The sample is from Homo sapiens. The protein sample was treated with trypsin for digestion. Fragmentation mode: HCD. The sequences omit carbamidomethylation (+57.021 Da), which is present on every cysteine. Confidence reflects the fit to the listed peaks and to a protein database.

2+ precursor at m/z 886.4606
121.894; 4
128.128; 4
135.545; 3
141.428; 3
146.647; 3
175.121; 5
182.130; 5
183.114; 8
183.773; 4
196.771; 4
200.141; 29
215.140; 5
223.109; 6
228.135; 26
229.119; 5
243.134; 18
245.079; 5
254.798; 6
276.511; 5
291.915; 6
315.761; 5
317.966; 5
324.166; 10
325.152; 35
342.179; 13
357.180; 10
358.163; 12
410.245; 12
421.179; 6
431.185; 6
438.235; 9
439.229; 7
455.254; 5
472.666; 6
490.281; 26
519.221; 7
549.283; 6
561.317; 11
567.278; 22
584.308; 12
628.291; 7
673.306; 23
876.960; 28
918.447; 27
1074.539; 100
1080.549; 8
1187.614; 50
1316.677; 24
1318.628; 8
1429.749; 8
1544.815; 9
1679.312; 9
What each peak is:
| m/z | ion |
|---|---|
| 175.121 | y1 +R |
| 490.281 | y4 +PFA |
| 561.317 | y5 +A |
| 918.447 | y8 +NNE |
| 1074.539 | y10 +GV |
| 1187.614 | y11 +I |
| 1316.677 | y12 +E |
| 1429.749 | y13 +L |
| 228.135 | b2 +QV |
| 342.179 | b3 +N |
| 584.308 | b5 +LE |
| 324.166 | b3-H2O |
| 325.152 | b3-NH3 |
| 438.235 | b4-NH3 |
| 567.278 | b5-NH3 |
| 200.141 | a2 |
| 876.960 | p-H2O²⁺ |
| 215.140 | int. LE-CO |
| 243.134 | int. LE |
| 357.180 | int. NLE |
Possible peptides:
* QVNLEIGVNNEAPFAR selected as M+1, 90%
Modifications: none; Matched intensity: 69%; Bond coverage: 9 of 15; From protein: Desmocollin-3 (DSC3, Q14574); Location: 430-445; Protein's organism: Homo sapiens; Measured neutral mass: 1770.907 Da (M+1 peak); Residues the ladder does not order: Q1-V2, G7-V8, N9-E11, P13-A15